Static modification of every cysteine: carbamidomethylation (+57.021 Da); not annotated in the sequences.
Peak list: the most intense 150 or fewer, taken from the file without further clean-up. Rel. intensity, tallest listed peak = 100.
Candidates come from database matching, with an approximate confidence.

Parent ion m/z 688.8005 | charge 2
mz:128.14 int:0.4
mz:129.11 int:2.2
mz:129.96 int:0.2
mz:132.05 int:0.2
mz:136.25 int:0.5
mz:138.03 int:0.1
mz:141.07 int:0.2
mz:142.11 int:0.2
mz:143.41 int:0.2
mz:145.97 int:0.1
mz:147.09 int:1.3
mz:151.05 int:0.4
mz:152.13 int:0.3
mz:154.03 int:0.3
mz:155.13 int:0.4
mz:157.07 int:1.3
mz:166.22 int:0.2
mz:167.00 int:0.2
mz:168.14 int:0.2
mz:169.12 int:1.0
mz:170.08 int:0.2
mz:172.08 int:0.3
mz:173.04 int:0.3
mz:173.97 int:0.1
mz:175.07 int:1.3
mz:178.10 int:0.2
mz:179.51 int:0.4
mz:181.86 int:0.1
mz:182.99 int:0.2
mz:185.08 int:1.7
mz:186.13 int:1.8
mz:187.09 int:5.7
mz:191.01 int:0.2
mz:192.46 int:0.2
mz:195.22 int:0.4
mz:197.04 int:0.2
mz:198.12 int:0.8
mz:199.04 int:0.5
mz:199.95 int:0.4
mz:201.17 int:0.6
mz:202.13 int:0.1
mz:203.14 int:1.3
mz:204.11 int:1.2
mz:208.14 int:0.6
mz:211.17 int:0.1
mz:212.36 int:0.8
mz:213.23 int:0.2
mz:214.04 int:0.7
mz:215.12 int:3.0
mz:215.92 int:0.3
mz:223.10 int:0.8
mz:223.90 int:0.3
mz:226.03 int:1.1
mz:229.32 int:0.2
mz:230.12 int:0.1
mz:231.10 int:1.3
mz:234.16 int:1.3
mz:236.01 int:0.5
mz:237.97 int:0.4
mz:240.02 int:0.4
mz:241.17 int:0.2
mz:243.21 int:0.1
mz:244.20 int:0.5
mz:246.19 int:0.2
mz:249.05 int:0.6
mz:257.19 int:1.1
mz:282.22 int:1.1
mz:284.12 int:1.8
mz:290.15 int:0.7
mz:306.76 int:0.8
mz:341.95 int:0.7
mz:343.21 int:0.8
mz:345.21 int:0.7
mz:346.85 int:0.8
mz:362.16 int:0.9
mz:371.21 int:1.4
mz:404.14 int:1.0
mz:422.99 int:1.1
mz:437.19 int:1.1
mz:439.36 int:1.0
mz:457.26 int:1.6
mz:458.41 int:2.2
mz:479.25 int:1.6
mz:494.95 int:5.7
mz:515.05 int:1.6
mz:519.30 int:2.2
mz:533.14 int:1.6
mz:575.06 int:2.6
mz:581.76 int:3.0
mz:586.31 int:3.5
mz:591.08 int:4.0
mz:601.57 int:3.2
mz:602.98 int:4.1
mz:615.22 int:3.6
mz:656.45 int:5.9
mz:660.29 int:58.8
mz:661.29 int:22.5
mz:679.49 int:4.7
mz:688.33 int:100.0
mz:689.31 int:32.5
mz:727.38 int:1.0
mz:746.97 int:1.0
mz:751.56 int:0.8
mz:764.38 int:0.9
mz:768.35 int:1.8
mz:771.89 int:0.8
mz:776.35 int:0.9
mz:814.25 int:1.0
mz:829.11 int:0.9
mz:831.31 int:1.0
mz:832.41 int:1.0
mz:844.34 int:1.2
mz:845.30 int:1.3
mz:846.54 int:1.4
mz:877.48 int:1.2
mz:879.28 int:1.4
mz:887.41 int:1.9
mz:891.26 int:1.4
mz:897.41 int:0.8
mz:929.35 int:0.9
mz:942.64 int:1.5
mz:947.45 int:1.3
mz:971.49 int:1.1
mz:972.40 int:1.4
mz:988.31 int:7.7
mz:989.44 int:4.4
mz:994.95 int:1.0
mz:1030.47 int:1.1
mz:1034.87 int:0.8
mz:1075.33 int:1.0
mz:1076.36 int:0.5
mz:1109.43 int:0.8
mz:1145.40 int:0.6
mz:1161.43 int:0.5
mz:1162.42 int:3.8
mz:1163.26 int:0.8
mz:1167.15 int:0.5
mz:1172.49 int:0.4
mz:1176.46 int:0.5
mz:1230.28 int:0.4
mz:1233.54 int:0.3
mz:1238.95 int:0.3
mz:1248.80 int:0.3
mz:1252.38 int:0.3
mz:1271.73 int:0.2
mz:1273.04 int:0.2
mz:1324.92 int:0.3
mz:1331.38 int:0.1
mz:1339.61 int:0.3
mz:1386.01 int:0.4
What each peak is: 147.09 y1; 234.16 y2; 533.14 y5; 891.26 y8; 988.31 y9; 494.95 y9++; 1162.42 y11; 581.76 y11++; 215.12 b2; 129.11 y1-H2O; 284.12 b3-H2O; 371.21 b4-H2O; 187.09 a2; 679.49 precursor-H2O++; 989.44 y9 iso1; 1163.26 y11 iso1
Candidate sequences:
  DVSSPDENNGQSK - firm
PTMs: none | Calculated monoisotopic mass: 1375.5852 Da | Precursor mass error: +0.9 ppm | Intensity explained: 13% | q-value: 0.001 | Taxon: Homo sapiens | Precursor neutral mass: 1375.586 Da | Residues whose order the peaks leave open: D1-V2, D6-N8, N9-Q11

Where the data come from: The sample derives from Homo sapiens. The study examines how the transcription factor ONECUT2 drives lineage plasticity and resistance to hormonal therapy in prostate cancer. Sample conditions: treatment: Myc-Trap pull-down (bait ONECUT2-myc); extract: Myc-Trap immunoprecipitate, in-gel tryptic digest. Proteins were subjected to digestion with trypsin. The peptides were measured on Orbitrap Fusion Lumos. Low-resolution MS/MS; allow 0.5 m/z on fragment masses.